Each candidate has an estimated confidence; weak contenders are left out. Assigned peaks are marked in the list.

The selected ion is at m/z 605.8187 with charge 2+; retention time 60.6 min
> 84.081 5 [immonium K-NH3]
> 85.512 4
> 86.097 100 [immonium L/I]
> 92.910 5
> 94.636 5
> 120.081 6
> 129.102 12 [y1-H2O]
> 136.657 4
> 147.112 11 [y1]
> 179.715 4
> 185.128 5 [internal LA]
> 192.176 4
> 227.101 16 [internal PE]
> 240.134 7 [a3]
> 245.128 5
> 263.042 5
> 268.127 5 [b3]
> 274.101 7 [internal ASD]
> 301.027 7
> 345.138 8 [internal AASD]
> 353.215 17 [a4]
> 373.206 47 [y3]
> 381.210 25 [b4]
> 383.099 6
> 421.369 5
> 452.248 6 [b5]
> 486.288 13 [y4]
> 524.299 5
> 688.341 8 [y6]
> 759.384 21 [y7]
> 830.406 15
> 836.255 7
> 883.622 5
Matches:
#1 [-17.0265]-QGVLAASDLPEK [very strong]
Molecular formula: C53H87N13O19 | Mass error: -1.0 ppm | Share of listed intensity explained: 77% | Measured neutral mass: 1209.623 Da | Order taken from the database: Q1-V3, S7-D8, P10-E11

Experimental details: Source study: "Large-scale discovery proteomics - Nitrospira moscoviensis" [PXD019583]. organism=Nitrospira moscoviensis. Conditions of this sample: run type: fraction series; strain: M-1; genome: NZ_CP011801.1; material: cells; medium: NOB mineral salts medium with nitrite; setting: membrane bioreactor, steady state; extract: soluble protein fraction, high pH reversed-phase fractionated; fraction: high pH fraction 2. Protein digestion was performed with trypsin. Which instrument? Q Exactive.